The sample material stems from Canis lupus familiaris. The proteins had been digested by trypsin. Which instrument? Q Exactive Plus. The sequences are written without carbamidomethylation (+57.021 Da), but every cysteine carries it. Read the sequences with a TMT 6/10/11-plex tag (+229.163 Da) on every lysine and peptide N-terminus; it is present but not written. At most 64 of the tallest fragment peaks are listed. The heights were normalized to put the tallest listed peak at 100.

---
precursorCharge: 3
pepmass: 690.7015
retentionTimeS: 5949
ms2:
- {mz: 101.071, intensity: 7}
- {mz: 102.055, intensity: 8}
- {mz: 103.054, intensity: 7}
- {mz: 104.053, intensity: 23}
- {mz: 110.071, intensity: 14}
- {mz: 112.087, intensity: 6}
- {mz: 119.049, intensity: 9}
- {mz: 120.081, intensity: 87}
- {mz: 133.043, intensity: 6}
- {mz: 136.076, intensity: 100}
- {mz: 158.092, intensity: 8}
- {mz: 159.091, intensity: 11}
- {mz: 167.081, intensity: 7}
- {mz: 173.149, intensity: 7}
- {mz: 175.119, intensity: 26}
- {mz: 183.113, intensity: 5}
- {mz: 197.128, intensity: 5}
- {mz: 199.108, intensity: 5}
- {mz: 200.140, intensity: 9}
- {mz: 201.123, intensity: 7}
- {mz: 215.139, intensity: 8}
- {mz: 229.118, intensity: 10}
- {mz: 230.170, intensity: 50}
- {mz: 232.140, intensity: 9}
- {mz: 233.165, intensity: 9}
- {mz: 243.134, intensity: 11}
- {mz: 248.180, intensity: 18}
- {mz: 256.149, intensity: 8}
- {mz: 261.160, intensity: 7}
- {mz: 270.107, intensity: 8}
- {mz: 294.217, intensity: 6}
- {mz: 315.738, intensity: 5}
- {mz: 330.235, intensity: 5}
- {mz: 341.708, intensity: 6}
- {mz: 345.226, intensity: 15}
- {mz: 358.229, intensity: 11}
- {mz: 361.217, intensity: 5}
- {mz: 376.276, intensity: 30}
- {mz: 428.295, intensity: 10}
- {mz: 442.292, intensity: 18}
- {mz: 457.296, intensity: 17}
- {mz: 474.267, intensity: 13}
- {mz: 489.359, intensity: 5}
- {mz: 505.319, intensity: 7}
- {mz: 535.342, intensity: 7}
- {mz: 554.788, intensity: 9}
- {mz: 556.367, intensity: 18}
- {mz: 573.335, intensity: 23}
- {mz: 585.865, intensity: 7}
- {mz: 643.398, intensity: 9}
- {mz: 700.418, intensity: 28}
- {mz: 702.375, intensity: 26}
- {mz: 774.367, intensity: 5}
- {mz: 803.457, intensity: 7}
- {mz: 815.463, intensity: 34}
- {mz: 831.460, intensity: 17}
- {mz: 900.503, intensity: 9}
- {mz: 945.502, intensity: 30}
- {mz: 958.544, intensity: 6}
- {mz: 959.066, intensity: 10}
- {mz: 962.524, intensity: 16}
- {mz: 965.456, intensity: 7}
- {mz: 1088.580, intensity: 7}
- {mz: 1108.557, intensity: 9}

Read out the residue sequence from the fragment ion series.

The precursor at m/z 690.7015 with charge 3+ has a neutral mass of 2069.083 Da.

In the y series, reading runs from the C-terminus and begins at water plus a proton (19.018):
y1 175.119: +156.101 = R
y2 232.140: +57.021 = G
y3 345.226: +113.086 = L/I
y4 474.267: +129.041 = E
y5 573.335: +99.068 = V
y6 702.375: +129.040 = E
y7 815.463: +113.088 = L/I
y8 962.524: +147.061 = F
MH+ - last y ion: 1107.57 = a gap, left open

Reading from the N-terminal end, the b series starts at a proton (1.007):
b1 358.229: +357.222 = Q with the terminal +229.16
b2 457.296: +99.067 = V
b3 556.367: +99.071 = V
b4 643.398: +87.031 = S
b5 700.418: +57.020 = G
b6 831.460: +131.042 = M
b7 945.502: +114.042 = N
b8 1108.557: +163.055 = Y

Match = QVVSGMNYFLEVEIGR, mass (calc.) = 2069.082 Da. Telling L from I takes more than these masses.

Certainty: 99%
Assignments: 175.119 = y1+ | 232.140 = y2+ | 345.226 = y3+ | 474.267 = y4+ | 573.335 = y5+ | 702.375 = y6+ | 815.463 = y7+ | 962.524 = y8+ | 358.229 = b1+ | 457.296 = b2+ | 556.367 = b3+ | 643.398 = b4+ | 700.418 = b5+ | 831.460 = b6+ | 945.502 = b7+ | 1108.557 = b8+ | 158.092 = y1-NH3+ | 554.788 = y9-NH3++ | 330.235 = a1+ | 201.123 = internal EV-CO | 215.139 = internal LE-CO | 229.118 = internal EV | 233.165 = internal FL-CO | 243.134 = internal LE | 261.160 = internal FL | 101.071 = imm Q | 102.055 = imm E | 104.053 = imm M | 112.087 = imm R-NH3 | 120.081 = imm F | 136.076 = imm Y | 230.170 = whole tag